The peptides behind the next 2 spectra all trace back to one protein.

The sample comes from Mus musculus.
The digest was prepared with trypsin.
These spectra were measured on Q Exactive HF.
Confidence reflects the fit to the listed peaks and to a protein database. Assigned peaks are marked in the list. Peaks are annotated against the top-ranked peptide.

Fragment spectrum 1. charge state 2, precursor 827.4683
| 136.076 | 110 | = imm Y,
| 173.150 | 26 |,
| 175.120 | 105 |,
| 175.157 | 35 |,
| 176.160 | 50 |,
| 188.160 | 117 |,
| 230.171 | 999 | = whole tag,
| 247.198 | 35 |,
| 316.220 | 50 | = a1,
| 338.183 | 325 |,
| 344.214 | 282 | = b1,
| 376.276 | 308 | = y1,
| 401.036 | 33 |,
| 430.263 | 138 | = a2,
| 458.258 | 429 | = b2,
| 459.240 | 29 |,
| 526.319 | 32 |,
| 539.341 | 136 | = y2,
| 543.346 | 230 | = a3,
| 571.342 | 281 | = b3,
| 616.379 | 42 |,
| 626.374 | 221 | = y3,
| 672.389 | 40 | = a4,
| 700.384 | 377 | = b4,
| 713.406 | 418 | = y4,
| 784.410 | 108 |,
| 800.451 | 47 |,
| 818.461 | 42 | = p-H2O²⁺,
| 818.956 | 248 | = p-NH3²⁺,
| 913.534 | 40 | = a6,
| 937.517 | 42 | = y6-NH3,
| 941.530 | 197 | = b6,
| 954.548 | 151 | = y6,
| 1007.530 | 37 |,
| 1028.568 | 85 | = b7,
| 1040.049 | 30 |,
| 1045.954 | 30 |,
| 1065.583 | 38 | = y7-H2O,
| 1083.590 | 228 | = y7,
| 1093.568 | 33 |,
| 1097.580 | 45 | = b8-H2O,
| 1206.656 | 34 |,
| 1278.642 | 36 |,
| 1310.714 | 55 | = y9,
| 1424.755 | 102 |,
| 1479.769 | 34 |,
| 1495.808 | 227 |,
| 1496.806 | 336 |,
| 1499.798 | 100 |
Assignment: [TMT6plex]-NNIEQISSYK[TMT6plex] (confidence 99%)

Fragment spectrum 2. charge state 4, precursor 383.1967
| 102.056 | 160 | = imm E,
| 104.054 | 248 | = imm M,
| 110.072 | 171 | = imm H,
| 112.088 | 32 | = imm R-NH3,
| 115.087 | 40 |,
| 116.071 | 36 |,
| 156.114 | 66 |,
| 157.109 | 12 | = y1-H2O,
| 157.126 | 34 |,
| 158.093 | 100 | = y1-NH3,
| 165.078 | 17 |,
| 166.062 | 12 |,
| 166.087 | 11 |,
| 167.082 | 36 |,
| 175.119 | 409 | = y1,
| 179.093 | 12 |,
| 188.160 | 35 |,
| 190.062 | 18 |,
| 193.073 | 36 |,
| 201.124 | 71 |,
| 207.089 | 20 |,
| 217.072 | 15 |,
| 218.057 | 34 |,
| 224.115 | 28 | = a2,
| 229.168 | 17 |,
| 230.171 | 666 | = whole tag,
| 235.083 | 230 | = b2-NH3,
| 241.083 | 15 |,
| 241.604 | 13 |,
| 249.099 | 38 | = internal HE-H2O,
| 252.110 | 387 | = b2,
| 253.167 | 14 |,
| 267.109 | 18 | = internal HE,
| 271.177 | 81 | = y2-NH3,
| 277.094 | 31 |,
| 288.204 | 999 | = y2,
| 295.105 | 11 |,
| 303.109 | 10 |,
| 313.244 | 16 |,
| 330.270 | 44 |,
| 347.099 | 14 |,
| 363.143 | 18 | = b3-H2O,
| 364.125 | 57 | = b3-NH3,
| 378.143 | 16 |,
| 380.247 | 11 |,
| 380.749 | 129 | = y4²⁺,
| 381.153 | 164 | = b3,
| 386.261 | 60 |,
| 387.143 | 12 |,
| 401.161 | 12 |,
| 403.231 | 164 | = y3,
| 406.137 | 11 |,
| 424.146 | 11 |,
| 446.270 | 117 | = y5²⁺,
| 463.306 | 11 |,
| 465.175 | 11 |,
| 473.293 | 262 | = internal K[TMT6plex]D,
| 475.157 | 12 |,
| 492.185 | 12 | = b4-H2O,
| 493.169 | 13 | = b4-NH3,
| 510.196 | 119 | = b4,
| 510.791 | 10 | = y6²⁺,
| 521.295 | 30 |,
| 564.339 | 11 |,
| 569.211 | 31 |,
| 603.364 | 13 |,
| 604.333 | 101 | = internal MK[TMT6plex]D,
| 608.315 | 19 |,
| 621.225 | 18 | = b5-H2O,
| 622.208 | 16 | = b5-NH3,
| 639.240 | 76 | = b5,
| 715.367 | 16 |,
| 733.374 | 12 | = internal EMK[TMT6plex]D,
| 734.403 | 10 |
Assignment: NHEEEMK[TMT6plex]DLR (confidence 99%)

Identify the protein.
Keratin, type I cytoskeletal 10 (KRT10, P13645, Homo sapiens).

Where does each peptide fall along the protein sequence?
NHEEEMKDLR (286-295), NNIEQISSYK (353-362).

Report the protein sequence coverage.
covered=20; length=584 residues; coverage=3%